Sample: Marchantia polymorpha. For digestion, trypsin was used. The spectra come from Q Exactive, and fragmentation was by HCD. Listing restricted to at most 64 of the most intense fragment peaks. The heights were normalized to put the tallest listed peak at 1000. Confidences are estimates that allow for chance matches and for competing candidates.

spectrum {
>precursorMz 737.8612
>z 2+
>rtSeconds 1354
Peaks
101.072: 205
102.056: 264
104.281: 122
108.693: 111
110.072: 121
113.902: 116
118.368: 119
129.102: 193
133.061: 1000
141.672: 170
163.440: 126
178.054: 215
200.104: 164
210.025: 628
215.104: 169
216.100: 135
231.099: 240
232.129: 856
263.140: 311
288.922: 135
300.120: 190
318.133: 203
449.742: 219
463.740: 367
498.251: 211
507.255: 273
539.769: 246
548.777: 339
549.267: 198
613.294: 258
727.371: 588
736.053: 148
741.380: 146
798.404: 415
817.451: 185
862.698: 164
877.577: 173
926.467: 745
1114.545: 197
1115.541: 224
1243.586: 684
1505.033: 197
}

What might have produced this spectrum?
1. LRQEAEAQSTEVN (99%)

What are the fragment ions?
y1 (133.06), y2 (232.13), b6 (727.37), b7 (798.40), b8 (926.47), b8++ (463.74), b9++ (507.26), b10 (1114.55), b11 (1243.59), y2-NH3 (215.10), b9-H2O++ (498.25), b10-H2O++ (548.78), b10-NH3++ (549.27), b11-H2O++ (613.29), int AQ (200.10), int TE (231.10), imm Q (101.07), imm E (102.06), b10 iso1 (1115.54)

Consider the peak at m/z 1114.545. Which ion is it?
At m/z 1114.545: b10, corresponding to the first 10 residues (LRQEAEAQST), charge 1+.